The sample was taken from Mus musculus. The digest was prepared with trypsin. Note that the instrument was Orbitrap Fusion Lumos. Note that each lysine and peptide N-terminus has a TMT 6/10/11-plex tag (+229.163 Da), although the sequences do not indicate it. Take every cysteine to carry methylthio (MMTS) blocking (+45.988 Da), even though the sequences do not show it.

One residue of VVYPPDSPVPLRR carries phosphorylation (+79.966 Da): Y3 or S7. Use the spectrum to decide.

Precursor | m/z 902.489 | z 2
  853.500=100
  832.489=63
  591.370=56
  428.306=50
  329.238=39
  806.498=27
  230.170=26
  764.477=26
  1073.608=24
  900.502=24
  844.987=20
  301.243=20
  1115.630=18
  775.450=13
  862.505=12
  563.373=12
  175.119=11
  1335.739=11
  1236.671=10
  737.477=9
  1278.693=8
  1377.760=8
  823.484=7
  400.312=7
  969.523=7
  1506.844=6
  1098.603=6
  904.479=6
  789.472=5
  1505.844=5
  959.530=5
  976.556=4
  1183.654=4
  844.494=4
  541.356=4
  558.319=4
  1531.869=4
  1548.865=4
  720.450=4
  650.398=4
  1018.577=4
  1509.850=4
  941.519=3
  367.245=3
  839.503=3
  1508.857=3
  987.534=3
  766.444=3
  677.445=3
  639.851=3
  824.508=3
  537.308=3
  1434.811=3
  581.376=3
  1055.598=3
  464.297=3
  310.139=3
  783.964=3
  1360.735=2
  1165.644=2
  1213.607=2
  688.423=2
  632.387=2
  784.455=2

The peptide is VVYPPDS[Phospho]PVPLRR, with the modification on S7. The ion evidence from b3 at 591.370, b6 at 900.502 and y7 at 904.479 matches a modified S7 and not a modification on Y3.

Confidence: 0.99
Interpreted peaks: 175.119 = y1; 230.170 = cleaved tag; 301.243 = a1; 310.139 = PPD internal; 329.238 = b1; 367.245 = PLR internal; 400.312 = a2; 428.306 = b2; 541.356 = y4; 558.319 = y10-H3PO4++; 563.373 = a3; 591.370 = b3; 639.851 = y11-H3PO4++; 688.423 = b4; 720.450 = y6-NH3; 737.477 = y6; 766.444 = b12-H3PO4++; 806.498 = y7-H3PO4; 853.500 = p-H3PO4++; 900.502 = b6; 904.479 = y7; 969.523 = b7-H3PO4; 1018.577 = y9-H3PO4; 1115.630 = y10-H3PO4; 1165.644 = b9-H3PO4; 1213.607 = y10; 1278.693 = y11-H3PO4; 1377.760 = y12-H3PO4; 1531.869 = b12-H3PO4